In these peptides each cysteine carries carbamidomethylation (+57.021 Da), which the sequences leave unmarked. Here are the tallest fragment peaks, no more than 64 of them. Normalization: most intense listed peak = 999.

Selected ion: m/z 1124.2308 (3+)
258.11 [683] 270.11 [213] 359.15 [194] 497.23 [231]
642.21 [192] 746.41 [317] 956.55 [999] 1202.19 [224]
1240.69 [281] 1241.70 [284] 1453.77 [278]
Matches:
1. DAATPEYTEATLREEAGLPDGVQPIGGGSILSR | 0.60
Neutral mass: 3369.671 Da
Interpreted peaks:
ion	m/z
b3	258.11
PDG internal	270.11
b4	359.15
PDGVQ internal	497.23
y8	746.41
y10	956.55
y13	1240.69
y13 isotope	1241.70

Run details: Source species: Microbacterium sp. LEw-1055. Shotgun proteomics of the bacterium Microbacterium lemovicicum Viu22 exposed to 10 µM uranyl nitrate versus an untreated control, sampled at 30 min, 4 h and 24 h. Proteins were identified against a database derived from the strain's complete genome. Proteolysis: trypsin. Acquisition was done on Q Exactive HF.